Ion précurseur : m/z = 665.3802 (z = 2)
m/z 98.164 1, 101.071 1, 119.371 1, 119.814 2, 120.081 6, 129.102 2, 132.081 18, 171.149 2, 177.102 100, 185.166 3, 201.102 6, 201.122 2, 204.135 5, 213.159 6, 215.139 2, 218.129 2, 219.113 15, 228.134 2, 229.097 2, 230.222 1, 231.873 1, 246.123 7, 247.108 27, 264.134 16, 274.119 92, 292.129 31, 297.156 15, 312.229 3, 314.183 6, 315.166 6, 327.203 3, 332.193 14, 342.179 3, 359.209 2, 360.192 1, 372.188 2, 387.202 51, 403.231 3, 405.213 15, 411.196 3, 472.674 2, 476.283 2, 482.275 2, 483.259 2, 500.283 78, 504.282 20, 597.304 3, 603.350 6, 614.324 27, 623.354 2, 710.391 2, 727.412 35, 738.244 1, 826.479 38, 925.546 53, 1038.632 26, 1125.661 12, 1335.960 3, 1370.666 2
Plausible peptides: {"(+57.02)-FSIVVLNPAQGK": "85%"}
Mods: carbamidomethylation on the N-terminus
Formula: C61H100N16O17
Calculated mass: 1328.7452 Da
Bonds covered: 10 of 11
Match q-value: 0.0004
Order taken from the database: G11-K12
Fragment matches:
m/z 98.164 1 = ?, 101.071 1 = Imm-Q, 119.371 1 = ?, 119.814 2 = ?, 120.081 6 = Imm-F, 129.102 2 = y_1-H2O, 132.081 18 = ?, 171.149 2 = ?, 177.102 100 = a_1, 185.166 3 = int. IV-CO, 201.102 6 = ?, 201.122 2 = int. SI, 204.135 5 = y_2, 213.159 6 = int. IV, 215.139 2 = ?, 218.129 2 = ?, 219.113 15 = ?, 228.134 2 = int. LN, 229.097 2 = ?, 230.222 1 = ?, 231.873 1 = ?, 246.123 7 = ?, 247.108 27 = ?, 264.134 16 = a_2, 274.119 92 = b_2-H2O, 292.129 31 = b_2, 297.156 15 = int. PAQ, 312.229 3 = int. IVV, 314.183 6 = y_3-H2O, 315.166 6 = y_3-NH3, 327.203 3 = int. VLN, 332.193 14 = y_3, 342.179 3 = ?, 359.209 2 = ?, 360.192 1 = ?, 372.188 2 = ?, 387.202 51 = b_3-H2O, 403.231 3 = y_4, 405.213 15 = b_3, 411.196 3 = int. NPAQ, 472.674 2 = ?, 476.283 2 = ?, 482.275 2 = ?, 483.259 2 = y_5-NH3, 500.283 78 = y_5, 504.282 20 = b_4, 597.304 3 = y_6-NH3, 603.350 6 = b_5, 614.324 27 = y_6, 623.354 2 = ?, 710.391 2 = ?, 727.412 35 = y_7, 738.244 1 = ?, 826.479 38 = y_8, 925.546 53 = y_9, 1038.632 26 = y_10, 1125.661 12 = y_11, 1335.960 3 = ?, 1370.666 2 = ?

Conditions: The sample comes from Verticillium dahliae JR2. Sample details: strain: JR2; material: mycelium; medium: potato dextrose medium; time: 72 h growth; extract: GFP-Trap affinity pull-down. Cleaved with trypsin. The peptides were measured on Q Exactive HF. Note that fragments of known charge are reported as if singly charged.